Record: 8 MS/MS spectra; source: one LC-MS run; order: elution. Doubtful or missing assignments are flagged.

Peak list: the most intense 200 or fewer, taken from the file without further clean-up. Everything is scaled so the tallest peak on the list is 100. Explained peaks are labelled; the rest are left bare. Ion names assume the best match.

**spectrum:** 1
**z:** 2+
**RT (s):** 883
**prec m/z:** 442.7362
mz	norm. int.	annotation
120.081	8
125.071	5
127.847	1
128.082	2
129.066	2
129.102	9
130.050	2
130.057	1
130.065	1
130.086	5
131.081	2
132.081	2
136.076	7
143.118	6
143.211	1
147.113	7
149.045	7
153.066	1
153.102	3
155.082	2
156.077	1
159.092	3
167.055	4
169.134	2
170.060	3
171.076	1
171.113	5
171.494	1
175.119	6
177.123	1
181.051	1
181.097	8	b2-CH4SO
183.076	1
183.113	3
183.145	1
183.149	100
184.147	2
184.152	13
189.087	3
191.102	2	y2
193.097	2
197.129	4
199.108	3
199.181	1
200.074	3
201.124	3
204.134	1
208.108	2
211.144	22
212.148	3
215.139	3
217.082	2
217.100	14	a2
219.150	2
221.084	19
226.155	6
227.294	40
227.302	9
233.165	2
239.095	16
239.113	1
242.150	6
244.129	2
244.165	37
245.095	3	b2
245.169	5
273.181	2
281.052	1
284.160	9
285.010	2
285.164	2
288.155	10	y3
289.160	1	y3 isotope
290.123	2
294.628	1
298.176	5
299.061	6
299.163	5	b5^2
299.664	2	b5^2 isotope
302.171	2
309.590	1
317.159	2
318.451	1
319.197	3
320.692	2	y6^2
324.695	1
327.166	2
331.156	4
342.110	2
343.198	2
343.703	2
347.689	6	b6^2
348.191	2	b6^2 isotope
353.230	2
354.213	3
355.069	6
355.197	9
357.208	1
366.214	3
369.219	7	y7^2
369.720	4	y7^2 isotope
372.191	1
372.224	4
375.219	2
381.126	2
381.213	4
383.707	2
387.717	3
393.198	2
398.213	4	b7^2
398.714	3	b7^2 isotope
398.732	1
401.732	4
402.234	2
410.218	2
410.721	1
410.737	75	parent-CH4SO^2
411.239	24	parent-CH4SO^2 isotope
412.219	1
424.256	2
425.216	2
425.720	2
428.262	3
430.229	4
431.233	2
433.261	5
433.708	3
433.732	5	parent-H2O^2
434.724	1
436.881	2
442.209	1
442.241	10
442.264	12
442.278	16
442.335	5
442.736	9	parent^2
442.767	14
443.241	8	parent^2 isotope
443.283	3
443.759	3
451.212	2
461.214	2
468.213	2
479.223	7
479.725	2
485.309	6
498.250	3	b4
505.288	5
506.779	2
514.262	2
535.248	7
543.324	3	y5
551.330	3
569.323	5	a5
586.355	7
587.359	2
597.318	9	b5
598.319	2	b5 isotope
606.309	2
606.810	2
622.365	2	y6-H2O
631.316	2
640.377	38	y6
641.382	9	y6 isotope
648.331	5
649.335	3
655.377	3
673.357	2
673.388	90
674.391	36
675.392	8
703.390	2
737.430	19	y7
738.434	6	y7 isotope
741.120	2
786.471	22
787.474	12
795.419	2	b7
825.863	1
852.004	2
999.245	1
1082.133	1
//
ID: M(+15.99)PPRVPTA
Assignment confidence: almost certain, 99%
Also possible: none
Precursor error: -0.8 ppm | Explained intensity: 25%

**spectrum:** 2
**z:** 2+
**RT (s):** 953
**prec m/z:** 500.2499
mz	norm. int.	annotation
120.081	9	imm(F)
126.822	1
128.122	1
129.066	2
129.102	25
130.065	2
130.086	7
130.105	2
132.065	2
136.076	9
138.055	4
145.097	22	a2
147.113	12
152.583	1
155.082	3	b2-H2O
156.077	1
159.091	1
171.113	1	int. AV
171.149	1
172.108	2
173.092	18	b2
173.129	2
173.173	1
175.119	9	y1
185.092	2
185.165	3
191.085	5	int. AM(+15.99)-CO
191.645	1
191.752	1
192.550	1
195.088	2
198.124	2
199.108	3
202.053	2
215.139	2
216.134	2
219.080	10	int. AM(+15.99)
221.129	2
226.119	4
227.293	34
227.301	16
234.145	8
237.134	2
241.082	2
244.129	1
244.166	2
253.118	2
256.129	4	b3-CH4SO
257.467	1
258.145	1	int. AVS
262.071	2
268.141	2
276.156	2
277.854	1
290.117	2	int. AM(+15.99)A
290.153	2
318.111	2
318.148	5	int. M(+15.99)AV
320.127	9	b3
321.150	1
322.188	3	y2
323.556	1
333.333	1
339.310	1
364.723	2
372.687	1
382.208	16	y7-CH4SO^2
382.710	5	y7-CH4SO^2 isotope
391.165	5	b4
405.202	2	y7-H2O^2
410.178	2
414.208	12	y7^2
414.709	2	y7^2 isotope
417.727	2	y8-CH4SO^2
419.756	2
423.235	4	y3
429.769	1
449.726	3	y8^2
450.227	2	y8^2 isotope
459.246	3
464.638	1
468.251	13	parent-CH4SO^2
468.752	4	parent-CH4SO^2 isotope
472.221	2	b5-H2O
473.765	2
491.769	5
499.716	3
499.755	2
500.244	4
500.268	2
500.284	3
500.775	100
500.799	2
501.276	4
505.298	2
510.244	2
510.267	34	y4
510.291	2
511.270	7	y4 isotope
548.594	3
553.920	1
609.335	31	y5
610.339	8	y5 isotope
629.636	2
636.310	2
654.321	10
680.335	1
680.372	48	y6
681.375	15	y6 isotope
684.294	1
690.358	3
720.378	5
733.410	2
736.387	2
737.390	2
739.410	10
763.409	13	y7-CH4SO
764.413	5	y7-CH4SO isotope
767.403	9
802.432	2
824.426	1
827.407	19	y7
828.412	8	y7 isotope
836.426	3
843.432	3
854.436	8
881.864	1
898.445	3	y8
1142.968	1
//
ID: TAM(+15.99)AVSTFR
Assignment confidence: almost certain, 99%
Also possible: none
Precursor error: -0.3 ppm | Explained intensity: 47%

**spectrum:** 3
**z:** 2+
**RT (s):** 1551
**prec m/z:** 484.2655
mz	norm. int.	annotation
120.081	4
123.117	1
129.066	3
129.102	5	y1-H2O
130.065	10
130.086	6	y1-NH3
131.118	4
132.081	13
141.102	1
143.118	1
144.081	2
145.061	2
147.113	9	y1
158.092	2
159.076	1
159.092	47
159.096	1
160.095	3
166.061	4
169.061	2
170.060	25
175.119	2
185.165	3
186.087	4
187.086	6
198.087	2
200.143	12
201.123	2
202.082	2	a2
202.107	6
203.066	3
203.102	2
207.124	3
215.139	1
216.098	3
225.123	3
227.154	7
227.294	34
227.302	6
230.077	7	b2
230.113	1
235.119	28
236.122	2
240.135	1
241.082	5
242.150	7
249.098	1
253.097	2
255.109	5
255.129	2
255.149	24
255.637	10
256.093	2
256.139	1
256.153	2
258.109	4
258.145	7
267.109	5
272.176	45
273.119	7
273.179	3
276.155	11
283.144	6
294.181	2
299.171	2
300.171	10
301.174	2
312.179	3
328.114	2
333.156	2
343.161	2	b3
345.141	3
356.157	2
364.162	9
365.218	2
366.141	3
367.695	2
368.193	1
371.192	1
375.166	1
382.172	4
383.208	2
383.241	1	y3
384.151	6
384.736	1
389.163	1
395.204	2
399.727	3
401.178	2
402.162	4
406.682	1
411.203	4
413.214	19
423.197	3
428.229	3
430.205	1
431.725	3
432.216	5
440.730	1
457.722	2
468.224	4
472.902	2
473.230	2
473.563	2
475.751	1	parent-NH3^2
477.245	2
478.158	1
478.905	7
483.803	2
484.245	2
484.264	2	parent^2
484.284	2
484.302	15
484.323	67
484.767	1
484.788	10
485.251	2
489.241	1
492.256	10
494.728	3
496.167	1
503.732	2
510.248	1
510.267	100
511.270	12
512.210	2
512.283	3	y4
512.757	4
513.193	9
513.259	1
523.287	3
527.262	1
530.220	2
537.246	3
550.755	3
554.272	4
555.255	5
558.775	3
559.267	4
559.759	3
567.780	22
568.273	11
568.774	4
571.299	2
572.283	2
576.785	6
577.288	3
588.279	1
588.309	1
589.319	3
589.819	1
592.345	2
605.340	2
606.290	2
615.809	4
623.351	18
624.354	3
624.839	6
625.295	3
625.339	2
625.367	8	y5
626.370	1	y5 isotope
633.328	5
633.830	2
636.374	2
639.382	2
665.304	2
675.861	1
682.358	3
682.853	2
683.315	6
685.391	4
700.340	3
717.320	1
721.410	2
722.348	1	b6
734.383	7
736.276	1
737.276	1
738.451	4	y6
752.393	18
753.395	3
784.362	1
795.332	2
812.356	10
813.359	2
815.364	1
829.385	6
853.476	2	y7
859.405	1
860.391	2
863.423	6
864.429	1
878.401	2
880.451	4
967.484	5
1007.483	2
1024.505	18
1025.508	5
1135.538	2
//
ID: NDILEHVK
Assignment confidence: about even, 50%
Also possible: QLEIAHEK, less likely, 15%; something else, less likely, 35%
Different peptides fit this precursor.

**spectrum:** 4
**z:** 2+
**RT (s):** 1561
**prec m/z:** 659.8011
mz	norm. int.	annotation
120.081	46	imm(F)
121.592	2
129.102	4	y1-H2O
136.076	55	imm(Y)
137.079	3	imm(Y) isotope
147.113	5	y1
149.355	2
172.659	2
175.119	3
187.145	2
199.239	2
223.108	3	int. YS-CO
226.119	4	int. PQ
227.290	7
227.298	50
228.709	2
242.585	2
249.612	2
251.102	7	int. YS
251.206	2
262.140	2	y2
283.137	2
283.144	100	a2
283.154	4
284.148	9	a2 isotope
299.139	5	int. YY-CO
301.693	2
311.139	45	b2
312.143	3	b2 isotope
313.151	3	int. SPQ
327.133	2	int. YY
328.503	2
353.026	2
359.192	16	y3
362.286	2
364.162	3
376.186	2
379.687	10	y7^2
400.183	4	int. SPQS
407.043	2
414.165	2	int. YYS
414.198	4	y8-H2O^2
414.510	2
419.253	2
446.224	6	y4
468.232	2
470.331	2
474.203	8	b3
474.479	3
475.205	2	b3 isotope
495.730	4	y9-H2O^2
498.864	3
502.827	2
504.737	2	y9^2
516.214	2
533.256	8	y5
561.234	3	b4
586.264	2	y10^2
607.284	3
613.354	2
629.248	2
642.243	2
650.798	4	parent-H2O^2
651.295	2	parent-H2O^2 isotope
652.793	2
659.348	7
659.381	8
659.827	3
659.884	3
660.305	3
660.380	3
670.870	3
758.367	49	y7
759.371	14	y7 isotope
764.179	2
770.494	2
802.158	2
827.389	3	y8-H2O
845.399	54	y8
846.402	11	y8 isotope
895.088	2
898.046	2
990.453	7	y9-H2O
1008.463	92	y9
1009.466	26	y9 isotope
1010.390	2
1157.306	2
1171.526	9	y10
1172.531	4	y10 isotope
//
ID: FYYSPQSSPDK
Assignment confidence: almost certain, 99%
Also possible: none
Precursor error: -0.1 ppm | Explained intensity: 79%

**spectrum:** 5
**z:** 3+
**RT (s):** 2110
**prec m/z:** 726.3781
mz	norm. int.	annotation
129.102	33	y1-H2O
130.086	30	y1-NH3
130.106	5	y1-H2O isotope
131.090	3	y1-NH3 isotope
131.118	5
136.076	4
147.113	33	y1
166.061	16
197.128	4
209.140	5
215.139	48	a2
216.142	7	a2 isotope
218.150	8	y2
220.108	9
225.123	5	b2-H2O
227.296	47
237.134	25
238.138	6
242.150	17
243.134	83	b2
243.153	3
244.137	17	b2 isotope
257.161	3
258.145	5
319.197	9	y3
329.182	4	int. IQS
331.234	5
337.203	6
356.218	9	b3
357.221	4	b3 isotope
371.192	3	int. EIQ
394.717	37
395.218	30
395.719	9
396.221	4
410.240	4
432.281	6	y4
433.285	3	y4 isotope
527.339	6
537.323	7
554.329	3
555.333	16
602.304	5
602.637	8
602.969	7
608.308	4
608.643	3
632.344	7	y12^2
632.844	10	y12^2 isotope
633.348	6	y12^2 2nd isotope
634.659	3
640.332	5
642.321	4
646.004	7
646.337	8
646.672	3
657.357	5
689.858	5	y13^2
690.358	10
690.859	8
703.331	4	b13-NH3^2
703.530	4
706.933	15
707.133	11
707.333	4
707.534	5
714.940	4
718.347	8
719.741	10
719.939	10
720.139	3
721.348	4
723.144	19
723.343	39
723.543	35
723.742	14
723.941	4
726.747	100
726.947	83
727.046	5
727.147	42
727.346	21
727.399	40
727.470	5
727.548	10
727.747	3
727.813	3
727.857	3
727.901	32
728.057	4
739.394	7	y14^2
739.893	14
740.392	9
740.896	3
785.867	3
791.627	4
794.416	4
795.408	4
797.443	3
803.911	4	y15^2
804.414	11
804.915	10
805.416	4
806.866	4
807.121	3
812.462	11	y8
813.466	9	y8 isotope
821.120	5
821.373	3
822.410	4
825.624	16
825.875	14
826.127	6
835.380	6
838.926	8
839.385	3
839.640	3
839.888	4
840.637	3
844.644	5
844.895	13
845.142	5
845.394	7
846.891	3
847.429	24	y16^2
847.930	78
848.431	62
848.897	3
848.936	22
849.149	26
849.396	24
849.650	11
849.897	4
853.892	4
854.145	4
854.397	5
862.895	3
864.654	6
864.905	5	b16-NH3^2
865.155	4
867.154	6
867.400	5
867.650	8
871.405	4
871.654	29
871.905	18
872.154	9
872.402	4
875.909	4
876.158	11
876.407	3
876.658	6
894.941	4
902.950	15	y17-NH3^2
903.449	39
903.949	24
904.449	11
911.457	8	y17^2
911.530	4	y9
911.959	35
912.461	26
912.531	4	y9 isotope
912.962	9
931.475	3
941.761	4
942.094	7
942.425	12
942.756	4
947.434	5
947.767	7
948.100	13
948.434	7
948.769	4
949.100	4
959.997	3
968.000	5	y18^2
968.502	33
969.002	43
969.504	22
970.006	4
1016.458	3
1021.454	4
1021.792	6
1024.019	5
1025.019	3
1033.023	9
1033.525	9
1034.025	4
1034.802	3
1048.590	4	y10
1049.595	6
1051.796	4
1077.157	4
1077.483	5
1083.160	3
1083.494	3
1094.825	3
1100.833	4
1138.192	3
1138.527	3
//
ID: LEIQSQ(+0.98)VDSQHVGHSVLTAK
Assignment confidence: highly likely, 90%
Also possible: LEIQSQVDSQ(+0.98)HVGHSVLTAK, less likely, 5%
Localization is not certain.
Precursor error: +0.0 ppm | Explained intensity: 19%

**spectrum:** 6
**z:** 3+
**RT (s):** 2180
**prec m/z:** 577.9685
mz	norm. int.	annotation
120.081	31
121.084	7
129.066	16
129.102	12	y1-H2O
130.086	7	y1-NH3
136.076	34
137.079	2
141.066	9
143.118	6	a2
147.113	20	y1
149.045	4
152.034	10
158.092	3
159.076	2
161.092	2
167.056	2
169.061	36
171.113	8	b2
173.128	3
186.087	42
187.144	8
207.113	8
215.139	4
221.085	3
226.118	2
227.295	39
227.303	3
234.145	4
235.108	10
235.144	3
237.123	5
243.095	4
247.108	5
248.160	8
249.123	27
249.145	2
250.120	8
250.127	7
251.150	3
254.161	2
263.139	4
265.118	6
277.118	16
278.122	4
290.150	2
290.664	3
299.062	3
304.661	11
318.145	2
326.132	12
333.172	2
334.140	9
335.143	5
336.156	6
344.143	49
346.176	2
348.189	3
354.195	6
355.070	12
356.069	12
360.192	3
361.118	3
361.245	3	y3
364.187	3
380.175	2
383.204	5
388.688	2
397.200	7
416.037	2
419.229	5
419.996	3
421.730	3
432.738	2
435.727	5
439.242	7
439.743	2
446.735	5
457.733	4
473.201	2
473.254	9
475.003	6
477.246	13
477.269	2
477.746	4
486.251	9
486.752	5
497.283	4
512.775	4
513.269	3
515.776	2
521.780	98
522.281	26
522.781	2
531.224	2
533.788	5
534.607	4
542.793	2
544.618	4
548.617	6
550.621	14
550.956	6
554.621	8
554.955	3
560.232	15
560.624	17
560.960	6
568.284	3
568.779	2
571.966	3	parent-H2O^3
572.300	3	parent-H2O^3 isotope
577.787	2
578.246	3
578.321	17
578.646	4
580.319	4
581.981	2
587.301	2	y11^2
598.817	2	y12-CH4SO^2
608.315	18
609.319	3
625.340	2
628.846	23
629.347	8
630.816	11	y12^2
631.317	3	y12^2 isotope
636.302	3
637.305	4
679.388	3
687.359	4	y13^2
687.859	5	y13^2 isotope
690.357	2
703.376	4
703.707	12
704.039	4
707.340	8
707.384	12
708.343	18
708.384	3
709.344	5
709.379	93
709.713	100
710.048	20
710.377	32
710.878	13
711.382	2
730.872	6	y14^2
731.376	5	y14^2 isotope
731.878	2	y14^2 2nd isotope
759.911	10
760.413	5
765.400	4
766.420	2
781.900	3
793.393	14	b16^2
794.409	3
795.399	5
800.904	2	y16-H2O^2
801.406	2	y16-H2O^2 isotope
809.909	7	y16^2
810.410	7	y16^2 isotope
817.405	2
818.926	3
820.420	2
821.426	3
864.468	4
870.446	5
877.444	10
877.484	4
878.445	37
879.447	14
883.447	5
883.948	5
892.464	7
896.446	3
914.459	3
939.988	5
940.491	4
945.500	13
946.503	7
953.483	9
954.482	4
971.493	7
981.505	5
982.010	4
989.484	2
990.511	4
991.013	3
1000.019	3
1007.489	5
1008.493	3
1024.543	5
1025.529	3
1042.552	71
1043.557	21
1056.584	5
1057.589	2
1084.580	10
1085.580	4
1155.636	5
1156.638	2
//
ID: LGTSLSSGHVLM(+15.99)N(+0.98)GTLK
Assignment confidence: about even, 50%
Also possible: something else, about even, 50%

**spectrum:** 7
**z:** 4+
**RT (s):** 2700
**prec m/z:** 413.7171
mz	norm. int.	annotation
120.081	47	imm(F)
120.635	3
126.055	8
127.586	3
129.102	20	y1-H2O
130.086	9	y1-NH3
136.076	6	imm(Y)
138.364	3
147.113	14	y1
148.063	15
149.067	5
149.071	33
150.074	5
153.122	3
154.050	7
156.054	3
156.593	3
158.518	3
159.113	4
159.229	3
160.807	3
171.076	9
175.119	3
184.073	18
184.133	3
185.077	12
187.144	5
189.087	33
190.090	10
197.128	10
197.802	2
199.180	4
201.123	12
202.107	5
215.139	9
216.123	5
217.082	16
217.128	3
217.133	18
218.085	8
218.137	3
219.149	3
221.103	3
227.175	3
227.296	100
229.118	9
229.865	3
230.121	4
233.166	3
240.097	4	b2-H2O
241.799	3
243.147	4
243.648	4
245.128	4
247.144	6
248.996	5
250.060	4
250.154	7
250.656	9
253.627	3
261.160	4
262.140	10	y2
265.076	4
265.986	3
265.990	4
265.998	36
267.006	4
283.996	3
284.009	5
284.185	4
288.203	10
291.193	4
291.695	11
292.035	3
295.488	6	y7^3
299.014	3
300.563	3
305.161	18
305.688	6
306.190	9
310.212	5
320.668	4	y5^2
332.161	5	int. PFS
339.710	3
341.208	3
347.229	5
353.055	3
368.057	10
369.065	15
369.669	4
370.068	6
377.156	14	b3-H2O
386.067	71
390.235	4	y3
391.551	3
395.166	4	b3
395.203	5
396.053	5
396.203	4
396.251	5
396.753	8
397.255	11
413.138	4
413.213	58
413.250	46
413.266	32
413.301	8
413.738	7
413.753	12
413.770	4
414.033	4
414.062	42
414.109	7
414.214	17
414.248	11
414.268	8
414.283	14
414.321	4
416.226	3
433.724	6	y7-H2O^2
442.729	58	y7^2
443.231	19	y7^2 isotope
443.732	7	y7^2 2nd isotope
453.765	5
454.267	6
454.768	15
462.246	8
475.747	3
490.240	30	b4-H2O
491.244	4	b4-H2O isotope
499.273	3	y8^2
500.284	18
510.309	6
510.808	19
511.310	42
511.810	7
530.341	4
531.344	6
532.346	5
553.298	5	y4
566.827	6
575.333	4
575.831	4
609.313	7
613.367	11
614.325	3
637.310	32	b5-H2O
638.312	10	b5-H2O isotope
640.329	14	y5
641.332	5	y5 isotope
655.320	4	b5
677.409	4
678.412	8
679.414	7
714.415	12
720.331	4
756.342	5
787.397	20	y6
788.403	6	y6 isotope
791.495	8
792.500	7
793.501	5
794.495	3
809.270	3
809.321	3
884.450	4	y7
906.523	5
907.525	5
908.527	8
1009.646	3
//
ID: EQHLFLPFSYKN(+0.98)K
Assignment confidence: almost certain, 99%
Also possible: none
Precursor error: -0.8 ppm | Explained intensity: 22%

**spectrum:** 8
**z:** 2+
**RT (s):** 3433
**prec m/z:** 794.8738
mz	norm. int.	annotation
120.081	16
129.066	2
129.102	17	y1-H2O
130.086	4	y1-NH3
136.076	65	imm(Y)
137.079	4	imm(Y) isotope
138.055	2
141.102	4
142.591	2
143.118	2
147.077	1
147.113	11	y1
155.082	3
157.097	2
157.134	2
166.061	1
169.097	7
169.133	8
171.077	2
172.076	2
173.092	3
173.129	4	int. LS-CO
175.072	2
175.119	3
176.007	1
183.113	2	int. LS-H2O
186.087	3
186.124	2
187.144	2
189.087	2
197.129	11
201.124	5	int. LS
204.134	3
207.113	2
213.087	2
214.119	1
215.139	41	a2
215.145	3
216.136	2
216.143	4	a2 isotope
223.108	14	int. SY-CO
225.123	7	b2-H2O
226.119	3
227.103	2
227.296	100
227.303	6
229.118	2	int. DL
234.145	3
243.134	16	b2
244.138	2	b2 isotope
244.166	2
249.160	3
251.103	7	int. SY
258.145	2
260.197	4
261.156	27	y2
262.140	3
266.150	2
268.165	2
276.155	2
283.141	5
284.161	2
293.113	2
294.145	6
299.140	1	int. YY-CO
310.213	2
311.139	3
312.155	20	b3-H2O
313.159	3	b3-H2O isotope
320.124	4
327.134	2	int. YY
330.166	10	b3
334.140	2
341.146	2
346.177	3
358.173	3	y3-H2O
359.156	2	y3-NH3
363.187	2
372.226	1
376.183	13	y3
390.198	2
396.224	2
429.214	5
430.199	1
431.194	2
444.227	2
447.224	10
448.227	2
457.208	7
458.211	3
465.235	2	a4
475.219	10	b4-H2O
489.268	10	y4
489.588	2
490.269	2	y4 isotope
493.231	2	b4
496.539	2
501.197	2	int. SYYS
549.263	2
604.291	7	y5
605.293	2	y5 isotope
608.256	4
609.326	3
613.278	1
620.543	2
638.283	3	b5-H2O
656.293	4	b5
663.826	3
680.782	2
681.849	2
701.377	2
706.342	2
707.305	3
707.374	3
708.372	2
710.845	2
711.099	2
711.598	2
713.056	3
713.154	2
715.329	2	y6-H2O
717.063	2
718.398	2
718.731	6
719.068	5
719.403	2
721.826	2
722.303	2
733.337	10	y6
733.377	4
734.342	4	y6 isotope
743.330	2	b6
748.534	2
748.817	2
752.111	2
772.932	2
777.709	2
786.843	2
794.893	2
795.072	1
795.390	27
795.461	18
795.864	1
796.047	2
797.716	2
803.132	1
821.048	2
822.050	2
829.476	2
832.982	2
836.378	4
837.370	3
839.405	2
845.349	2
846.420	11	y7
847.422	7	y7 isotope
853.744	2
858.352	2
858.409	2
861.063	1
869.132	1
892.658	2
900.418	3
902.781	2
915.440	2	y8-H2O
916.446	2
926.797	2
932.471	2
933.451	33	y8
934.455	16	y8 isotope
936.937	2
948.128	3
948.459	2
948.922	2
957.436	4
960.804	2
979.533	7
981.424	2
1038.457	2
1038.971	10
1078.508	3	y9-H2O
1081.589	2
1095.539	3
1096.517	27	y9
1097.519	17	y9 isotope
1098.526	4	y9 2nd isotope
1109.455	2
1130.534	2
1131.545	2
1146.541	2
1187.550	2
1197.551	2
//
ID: ELSYYSLEDLN(+0.98)NK
Assignment confidence: more likely than not, 65%
Also possible: ELSYYSLEDLNN(+0.98)K, less likely, 35%
Localization is not certain.

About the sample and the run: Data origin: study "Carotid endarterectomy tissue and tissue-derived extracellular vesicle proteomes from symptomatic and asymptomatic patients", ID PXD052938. Source organism: Homo sapiens. Carotid endarterectomy specimens from symptomatic and asymptomatic patients were dissected into the maximally diseased plaque zone and adjacent marginal zones. Extracellular vesicles were isolated from each region and profiled by label-free proteomics alongside a subset of intact tissues. The aim is to see how the plaque vesicle proteome differs by symptom status and tissue region. Cleavage enzyme: trypsin. The instrument in this experiment was Orbitrap Exploris 480; ions were fragmented by HCD.